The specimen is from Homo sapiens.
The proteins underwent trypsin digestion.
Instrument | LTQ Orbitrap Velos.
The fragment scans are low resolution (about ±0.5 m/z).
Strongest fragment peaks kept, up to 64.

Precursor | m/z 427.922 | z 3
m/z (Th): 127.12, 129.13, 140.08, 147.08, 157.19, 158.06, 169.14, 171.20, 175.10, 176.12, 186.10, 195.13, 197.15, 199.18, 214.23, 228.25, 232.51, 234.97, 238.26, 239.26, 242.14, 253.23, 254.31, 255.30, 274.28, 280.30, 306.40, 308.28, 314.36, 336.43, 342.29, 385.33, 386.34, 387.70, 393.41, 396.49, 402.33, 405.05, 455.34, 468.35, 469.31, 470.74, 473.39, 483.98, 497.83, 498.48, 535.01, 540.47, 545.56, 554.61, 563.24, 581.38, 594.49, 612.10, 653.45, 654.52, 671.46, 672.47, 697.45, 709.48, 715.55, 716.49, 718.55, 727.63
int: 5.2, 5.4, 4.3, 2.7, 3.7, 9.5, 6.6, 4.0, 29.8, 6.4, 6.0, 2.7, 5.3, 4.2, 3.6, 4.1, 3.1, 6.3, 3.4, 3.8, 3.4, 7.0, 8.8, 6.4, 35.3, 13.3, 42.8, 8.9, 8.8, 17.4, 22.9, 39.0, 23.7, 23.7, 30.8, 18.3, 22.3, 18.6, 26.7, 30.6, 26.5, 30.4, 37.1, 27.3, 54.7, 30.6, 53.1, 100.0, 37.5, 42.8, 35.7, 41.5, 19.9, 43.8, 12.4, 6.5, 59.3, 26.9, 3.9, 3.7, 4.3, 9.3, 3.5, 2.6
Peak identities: y1+ 175.10 | y4+ 473.39 | y6+ 671.46 | y6++ 336.43 | y8++ 470.74 | y9++ 535.01 | b1+ 214.23 | b2+ 342.29 | b3+ 455.34 | b4++ 306.40 | b8++ 497.83 | b9++ 554.61 | y1-H2O+ 157.19 | y1-NH3+ 158.06 | y6-H2O+ 653.45 | b4-NH3+ 594.49 | b6-H2O++ 396.49 | b9-H2O++ 545.56 | a1+ 186.10 | y8+++ or a2+ 314.36 | y6-H2O+ 13C 654.52 | y6+ 13C 672.47
Candidate: [+57.0215]-RQLRPTGQLR
Est. probability: 0.85
Molecular formula: C53H96N22O15; Matched intensity: 46%; Cleavages seen: 7 of 9; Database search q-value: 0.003; Protein: SH3 and PX domain-containing protein 2A (SH3PXD2A, Q5TCZ1); Taxon: Homo sapiens; Order not shown by the fragments: P5-T6, G7-Q8